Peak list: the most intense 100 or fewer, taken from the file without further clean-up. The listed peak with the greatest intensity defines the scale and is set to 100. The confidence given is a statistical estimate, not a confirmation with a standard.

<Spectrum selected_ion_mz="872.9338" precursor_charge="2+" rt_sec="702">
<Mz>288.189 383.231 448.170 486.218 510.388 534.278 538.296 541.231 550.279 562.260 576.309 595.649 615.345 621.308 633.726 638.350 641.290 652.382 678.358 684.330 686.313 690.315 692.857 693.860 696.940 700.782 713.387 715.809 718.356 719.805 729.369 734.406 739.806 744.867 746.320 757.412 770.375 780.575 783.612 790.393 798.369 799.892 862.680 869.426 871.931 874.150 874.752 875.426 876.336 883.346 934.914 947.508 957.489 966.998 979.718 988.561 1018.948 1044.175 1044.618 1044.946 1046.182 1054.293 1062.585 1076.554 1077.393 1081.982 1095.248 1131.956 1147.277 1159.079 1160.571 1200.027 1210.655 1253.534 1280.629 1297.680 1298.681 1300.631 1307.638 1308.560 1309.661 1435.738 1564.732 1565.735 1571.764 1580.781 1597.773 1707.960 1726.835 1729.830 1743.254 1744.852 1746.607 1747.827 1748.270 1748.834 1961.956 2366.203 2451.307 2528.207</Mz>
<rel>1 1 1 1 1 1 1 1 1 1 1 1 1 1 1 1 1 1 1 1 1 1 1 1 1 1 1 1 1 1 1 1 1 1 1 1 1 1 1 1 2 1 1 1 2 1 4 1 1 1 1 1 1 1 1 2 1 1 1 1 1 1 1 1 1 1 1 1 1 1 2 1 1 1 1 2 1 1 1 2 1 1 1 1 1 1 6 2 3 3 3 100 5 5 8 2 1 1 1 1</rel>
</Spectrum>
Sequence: SSADSPPRPPPAFKYQ
Confidence: 90%
Mods: none | Calculated monoisotopic mass: 1743.8580 Da | Explained intensity: 54% | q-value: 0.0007 | Organism: Mus musculus | Measured neutral mass: 1743.853 Da
Fragment assignments:
| m/z | ion |
|---|---|
| 448.170 | b5 |
| 692.857 | y12^2 |
| 718.356 | b14^2 |
| 770.375 | a8 |
| 798.369 | b8 |
| 799.892 | b15^2 |
| 947.508 | y8 |
| 1160.571 | b12 |
| 1297.680 | y11 |
| 1298.681 | y11 M+1 |
| 1307.638 | b13 |
| 1435.738 | b14 |
| 1580.781 | b15-18 |
| 1744.852 | p |

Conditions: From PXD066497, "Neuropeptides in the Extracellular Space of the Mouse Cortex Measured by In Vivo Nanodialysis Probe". Organism(s): Mus musculus. Neuropeptides in the extracellular space of mouse primary somatosensory cortex were sampled in vivo with a membrane-free silicon nanodialysis probe and analysed by LC-MS (DDA-PASEF discovery, PRM-PASEF targeted). Somatosensory cortex tissue extracts were analysed by DDA to build a spectral library and to compare peptides with local mRNA expression. Keep in mind that nobody digested this sample with a protease before measuring it. For these measurements the instrument was timsTOF Pro.